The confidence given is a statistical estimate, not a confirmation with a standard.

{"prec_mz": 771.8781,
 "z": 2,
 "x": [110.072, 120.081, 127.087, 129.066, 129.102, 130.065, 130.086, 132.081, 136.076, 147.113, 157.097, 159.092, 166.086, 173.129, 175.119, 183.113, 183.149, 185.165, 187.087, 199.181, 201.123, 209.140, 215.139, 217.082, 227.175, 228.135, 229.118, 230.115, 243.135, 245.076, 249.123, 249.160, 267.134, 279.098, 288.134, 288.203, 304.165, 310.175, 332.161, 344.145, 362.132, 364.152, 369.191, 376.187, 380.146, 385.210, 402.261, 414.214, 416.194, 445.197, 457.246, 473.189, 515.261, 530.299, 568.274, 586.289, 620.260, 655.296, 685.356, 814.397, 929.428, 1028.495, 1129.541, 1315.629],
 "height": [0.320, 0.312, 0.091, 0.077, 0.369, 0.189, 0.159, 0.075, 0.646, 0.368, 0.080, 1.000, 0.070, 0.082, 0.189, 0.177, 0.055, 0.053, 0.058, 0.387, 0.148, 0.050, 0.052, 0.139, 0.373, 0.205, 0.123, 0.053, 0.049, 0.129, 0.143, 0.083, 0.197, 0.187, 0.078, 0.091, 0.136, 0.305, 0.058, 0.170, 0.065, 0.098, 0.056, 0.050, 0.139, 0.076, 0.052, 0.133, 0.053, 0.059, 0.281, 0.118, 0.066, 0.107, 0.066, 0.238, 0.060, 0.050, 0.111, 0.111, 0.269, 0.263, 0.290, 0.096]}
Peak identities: 159.092: Imm-W; 136.076: Imm-Y; 129.102: y1-H2O; 147.113: y1; 120.081: Imm-F; 310.175: y2; 1129.541: y9; 457.246: y3; 929.428: y7; 1028.495: y8; 586.289: y4; 228.135: b3; 183.113: TV-H2O internal; 344.145: VDE internal; 130.086: y1-NH3; 201.123: TV internal; 217.082: DE-CO internal; 414.214: b4; 245.076: DE internal; 229.118: EV internal; 473.189: DEVE internal; 814.397: y6; 685.356: y5; 1315.629: y10; 173.129: TV-CO internal; 288.134: WT internal; 129.066: b2; 515.261: b5; 568.274: y4-H2O; 445.197: TVDE internal; 376.187: VEF internal
Sequences that fit:
1) GAVWTVDEVEFYK (99%)
Precursor error: +0.9 ppm
Explained intensity: 64%
Backbone bonds with an ion: 11 of 12
Neutral mass: 1541.742 Da
Stretches of unproven order: G1-A2

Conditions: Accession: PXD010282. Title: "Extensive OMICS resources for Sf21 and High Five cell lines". The study covers Spodoptera frugiperda and Trichoplusia ni. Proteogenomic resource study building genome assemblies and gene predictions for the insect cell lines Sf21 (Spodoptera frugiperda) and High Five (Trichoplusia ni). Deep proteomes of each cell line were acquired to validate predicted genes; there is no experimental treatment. Conditions of this sample: strain: Sf21; material: cells; extract: tryptic peptides, high pH reversed-phase prefractionated; method: MaxQuant Andromeda peak list, HCD FTMS. Cleavage enzyme: trypsin. Where isotope peaks gave a fragment's charge, it was converted to its singly charged m/z.